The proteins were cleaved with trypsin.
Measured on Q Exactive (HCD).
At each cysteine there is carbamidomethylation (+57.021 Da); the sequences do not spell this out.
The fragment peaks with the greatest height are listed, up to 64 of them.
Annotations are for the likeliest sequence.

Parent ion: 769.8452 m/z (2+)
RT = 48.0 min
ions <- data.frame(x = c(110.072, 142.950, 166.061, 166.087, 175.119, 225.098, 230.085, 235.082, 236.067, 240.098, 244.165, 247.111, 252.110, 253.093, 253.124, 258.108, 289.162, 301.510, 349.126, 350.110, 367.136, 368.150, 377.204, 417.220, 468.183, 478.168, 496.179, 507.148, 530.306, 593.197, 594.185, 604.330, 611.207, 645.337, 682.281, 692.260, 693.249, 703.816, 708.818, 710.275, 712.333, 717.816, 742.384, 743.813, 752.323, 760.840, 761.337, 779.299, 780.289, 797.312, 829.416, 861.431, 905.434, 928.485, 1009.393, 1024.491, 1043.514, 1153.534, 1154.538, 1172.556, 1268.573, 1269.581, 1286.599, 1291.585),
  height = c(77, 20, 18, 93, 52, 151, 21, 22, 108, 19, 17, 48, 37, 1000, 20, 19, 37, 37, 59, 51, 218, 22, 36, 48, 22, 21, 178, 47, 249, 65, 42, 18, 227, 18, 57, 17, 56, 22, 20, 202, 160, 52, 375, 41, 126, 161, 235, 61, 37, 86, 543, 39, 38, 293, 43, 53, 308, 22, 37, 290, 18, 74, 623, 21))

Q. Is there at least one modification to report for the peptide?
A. No.

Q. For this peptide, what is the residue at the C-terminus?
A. Arginine, written R.

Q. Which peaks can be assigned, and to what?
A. 175.12 -> y1; 289.16 -> y2; 417.22 -> y3; 530.31 -> y4; 645.34 -> y5; 742.38 -> y6; 829.42 -> y7; 928.49 -> y8; 1043.51 -> y9; 1172.56 -> y10; 1286.60 -> y11; 712.33 -> y12^2; 253.09 -> b2; 367.14 -> b3; 496.18 -> b4; 611.21 -> b5; 710.28 -> b6; 797.31 -> b7; 1009.39 -> b9; 1154.54 -> y10-H2O; 1269.58 -> y11-NH3; 703.82 -> y12-NH3^2; 235.08 -> b2-H2O; 349.13 -> b3-H2O; 350.11 -> b3-NH3; 478.17 -> b4-H2O; 593.20 -> b5-H2O; 594.19 -> b5-NH3; 692.26 -> b6-H2O; 693.25 -> b6-NH3; 779.30 -> b7-H2O; 225.10 -> a2; 468.18 -> a4; 682.28 -> a6; 760.84 -> prec-H2O^2; 761.34 -> prec-NH3^2; 252.11 -> internal HN; 110.07 -> Imm-H

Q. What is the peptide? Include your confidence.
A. {"DHNEDVSPDLQNR": "99%"}

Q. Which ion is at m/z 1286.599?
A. You are looking at y11 at m/z 1286.599, which corresponds to the last 11 residues (NEDVSPDLQNR), charge 1+.

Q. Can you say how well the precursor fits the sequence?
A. The deviation from the calculated m/z of 769.8451 is +0.1 ppm.

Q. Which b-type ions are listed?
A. b2, b3, b4, b5, b6, b7 and b9.